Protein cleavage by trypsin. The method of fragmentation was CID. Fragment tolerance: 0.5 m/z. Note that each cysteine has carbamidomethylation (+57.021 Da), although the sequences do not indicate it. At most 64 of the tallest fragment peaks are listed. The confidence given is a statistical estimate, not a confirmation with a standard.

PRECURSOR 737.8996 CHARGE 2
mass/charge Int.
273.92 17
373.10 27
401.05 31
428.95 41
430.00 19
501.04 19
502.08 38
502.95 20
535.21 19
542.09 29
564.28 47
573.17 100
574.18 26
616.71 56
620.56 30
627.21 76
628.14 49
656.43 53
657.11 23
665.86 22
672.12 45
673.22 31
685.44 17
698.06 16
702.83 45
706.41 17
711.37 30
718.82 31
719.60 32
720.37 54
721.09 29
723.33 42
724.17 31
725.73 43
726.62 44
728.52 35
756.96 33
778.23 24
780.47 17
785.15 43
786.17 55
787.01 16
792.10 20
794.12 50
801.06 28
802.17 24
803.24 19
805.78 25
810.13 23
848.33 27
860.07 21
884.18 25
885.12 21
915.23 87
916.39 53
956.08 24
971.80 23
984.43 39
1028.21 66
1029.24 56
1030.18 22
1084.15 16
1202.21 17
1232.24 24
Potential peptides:
#1 EIGFLNEVAEVVR (good, 90%)
#2 ELGFLNEVAEVVR (speculative, 10%)
I/L variants: identical fragment masses.
Mods: none
Formula: C66H107N17O21
Precursor error: +1.3 ppm
Share of listed intensity explained: 34%
Measured neutral mass: 1473.785 Da
Stretches of unproven order: E1-I2, G3-F4, V12-R13
Assigned peaks for the leading candidate: y2+ (273.92) | y3+ (373.10) | y7++ (401.05) | b4-H2O+ (428.95) | y4+ (502.08) | b5-H2O+ (542.09) | y5+ (573.17) | y5+ M+1 (574.18) | y11++ (616.71) | b6-NH3+ (657.11) | y6+ (672.12) | precursor-H2O++ (728.52) | b7-H2O+ (785.15) | b8-H2O+ (884.18) | y8+ (915.23) | y8+ M+1 (916.39) | y9+ (1028.21)